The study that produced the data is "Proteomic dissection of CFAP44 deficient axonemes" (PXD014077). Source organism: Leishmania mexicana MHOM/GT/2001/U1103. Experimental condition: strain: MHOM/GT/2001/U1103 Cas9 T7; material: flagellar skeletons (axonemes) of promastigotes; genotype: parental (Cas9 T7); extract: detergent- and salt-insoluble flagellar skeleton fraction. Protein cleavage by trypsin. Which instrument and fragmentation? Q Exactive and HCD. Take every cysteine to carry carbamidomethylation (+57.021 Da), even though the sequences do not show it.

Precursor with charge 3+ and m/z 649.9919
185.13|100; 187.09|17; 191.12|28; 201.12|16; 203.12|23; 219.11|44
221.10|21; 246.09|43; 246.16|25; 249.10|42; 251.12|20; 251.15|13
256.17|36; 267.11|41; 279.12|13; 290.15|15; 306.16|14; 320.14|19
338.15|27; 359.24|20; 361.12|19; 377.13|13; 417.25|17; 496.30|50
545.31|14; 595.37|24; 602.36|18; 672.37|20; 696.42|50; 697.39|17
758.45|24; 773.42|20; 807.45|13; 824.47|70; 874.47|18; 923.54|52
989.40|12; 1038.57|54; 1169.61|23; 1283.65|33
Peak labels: 246.16: y2+ +AR, 359.24: y3+ +I, 496.30: y4+ +H, 595.37: y5+ +V, 824.47: y7+ +QT, 923.54: y8+ +V, 1038.57: y9+ +D, 1169.61: y10+ +M, 1283.65: y11+ +N, 185.13: b2+ +LA, 256.17: b3+ +A, 807.45: y7-NH3+, 191.12: AF-CO internal, 201.12: TV internal, 219.11: AF internal, 246.09: MN internal, 251.12: FM-CO internal, 251.15: HI internal, 279.12: FM internal, 290.15: AAF internal, 361.12: NMD internal, 377.13: MMN internal
Sequence: LAAFMMNMDVQTVHIAR (almost certain, 99%)
Mods: none | Matched intensity: 64% | Cleavages seen: 11 of 16 | Protein match: Dynein heavy chain (LMXM_14_1060, E9APV2) | Location: 2404-2420 | Observed mass: 1946.954 Da | Order not shown by the fragments: L1-A2, F4-M6, Q11-T12, A16-R17